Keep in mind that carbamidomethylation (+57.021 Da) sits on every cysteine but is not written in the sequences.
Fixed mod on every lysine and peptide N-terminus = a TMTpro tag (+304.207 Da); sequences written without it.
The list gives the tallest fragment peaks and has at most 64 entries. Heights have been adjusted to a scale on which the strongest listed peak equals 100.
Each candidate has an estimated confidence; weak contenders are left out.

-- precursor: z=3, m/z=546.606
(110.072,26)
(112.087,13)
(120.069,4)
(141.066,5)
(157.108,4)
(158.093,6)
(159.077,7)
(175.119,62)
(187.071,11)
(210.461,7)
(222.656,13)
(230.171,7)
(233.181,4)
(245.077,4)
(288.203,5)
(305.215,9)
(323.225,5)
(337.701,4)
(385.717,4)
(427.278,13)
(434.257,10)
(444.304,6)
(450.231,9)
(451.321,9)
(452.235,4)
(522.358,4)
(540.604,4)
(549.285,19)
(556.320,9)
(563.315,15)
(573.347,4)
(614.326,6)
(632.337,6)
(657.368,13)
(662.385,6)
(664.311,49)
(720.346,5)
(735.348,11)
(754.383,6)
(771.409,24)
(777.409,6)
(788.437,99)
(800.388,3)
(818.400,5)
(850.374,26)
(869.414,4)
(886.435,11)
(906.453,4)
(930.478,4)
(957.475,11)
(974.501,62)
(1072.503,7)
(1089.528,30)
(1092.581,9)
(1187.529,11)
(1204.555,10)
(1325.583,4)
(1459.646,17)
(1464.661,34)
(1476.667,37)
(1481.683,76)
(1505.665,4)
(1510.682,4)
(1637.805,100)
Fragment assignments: 175.119: y1 +R | 444.304: y3 +LR | 222.656: y3²⁺ | 573.347: y4 +E | 337.701: y5²⁺ +T | 788.437: y6 +N | 452.235: y7²⁺ +D | 974.501: y8 +A | 1089.528: y9 +D | 1204.555: y10 +D | 434.257: b1 +E | 549.285: b2 +D | 664.311: b3 +D | 735.348: b4 +A | 850.374: b5 +D | 157.108: y1-H2O | 158.093: y1-NH3 | 427.278: y3-NH3 | 556.320: y4-NH3 | 657.368: y5-NH3 | 771.409: y6-NH3 | 385.717: y6-H2O²⁺ | 886.435: y7-NH3 | 957.475: y8-NH3 | 1072.503: y9-NH3 | 1187.529: y10-NH3 | 540.604: p-H2O³⁺ | 1637.805: p | 159.077: internal-DA-CO | 187.071: internal-DA | 112.087: immonium R-NH3 | 305.215: tag ion
Match: EDDADNTELRR [near certain, 99%]
Mods: only the fixed ones
Calculated mass: 1636.7977 Da
Intensity explained: 66%
Cleavages seen: 9 of 10
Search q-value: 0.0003
From protein: CDKN2A-interacting protein (CDKN2AIP, A0A9F2NH22)
Observed mass: 1636.796 Da

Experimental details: Species: Python bivittatus. Conditions of this sample: material: heart ventricle tissue; mixed: pooled feeding timepoints (TMT multiplex). The protein sample was treated with trypsin for digestion. Run on Q Exactive HF-X. Where isotope peaks gave a fragment's charge, it was converted to its singly charged m/z.